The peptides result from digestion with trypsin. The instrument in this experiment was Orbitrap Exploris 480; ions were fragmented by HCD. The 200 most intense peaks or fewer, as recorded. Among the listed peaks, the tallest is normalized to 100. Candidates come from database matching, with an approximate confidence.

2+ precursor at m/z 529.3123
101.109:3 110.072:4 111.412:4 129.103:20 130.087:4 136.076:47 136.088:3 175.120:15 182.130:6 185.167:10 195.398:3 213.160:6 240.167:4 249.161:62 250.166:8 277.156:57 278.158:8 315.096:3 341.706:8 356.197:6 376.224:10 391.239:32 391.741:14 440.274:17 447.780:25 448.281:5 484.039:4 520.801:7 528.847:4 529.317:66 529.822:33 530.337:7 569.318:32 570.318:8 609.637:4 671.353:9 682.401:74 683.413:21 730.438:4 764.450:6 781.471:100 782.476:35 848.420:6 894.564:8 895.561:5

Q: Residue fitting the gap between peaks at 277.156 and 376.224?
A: A difference of 99.068 is observed; it matches valine (V), residue mass 99.068.

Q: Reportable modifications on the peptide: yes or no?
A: No, nothing to report.

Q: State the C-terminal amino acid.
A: Arginine, i.e. R.

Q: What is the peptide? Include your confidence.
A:
* YLVLEHKR 99%

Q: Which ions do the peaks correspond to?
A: 175.120 -> y1 +R, 440.274 -> y3 +HK, 569.318 -> y4 +E, 682.401 -> y5 +L, 341.706 -> y5²⁺, 781.471 -> y6 +V, 391.239 -> y6²⁺, 894.564 -> y7 +L, 447.780 -> y7²⁺, 277.156 -> b2 +YL, 376.224 -> b3 +V, 764.450 -> y6-NH3, 249.161 -> a2, 520.801 -> parent-NH3²⁺, 529.317 -> parent²⁺, 185.167 -> LV-CO internal, 213.160 -> LV internal, 101.109 -> imm(K), 110.072 -> imm(H), 136.076 -> imm(Y), 250.166 -> a2 M+1, 278.158 -> b2 M+1, 391.741 -> y6²⁺ M+1, 448.281 -> y7²⁺ M+1, 529.822 -> parent²⁺ M+1, 570.318 -> y4 M+1, 782.476 -> y6 M+1, 895.561 -> y7 M+1

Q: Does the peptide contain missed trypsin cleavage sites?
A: After K7; 1 in total.

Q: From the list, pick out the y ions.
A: y1, y3, y4, y5, y6 and y7.